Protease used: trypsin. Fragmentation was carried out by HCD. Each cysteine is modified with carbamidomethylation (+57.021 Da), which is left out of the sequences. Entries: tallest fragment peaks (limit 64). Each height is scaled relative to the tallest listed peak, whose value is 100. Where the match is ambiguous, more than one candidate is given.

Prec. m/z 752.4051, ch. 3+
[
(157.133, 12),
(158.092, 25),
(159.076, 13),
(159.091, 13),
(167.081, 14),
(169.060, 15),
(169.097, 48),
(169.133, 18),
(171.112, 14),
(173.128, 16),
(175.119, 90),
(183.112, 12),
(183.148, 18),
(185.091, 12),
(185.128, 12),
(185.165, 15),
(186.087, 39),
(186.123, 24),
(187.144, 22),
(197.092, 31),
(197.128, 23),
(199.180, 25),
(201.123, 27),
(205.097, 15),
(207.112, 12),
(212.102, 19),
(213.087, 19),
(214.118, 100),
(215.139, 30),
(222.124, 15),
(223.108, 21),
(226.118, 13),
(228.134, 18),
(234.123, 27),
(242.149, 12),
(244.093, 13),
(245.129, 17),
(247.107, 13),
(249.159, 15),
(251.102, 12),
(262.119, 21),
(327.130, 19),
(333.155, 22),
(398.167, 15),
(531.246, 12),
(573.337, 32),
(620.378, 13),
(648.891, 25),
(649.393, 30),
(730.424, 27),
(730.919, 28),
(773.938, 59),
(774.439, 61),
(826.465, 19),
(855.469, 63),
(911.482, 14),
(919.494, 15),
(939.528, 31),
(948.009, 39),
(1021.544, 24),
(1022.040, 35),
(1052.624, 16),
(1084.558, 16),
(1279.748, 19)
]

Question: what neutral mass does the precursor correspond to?
The calculation (m/z − 1.00728) × 3 returns 2254.193 Da.

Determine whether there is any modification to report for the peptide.
Negative.

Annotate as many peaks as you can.
175.119: y1 +R
573.337: y5
620.378: y11++
648.891: y12++ +G
730.424: y13++ +Y
773.938: y14++ +S
855.469: y15++ +Y
919.494: y16++ +Q
948.009: y17++ +G
1021.544: y18++ +F
214.118: b2 +VN
158.092: y1-NH3
939.528: y8-NH3
1052.624: y9-NH3
1279.748: y12-NH3
197.092: b2-NH3
186.123: a2
171.112: internal GL
173.128: internal LS-CO
183.112: internal LS-H2O
186.087: internal GQ
187.144: internal TL-CO
197.128: internal TL-H2O
201.123: internal LS
205.097: internal FG
215.139: internal TL
223.108: internal YS-CO
228.134: internal LN
234.123: internal NF-CO
251.102: internal YS
262.119: internal NF
333.155: internal FGQ
649.393: y12++ iso1
774.439: y14++ iso1
1022.040: y18++ iso1

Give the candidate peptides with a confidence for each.
  VNFGQYSYGGLILNRPTLSR	almost certain, 99%

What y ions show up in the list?
y1, y5, y11, y12, y13, y14, y15, y16, y17 and y18.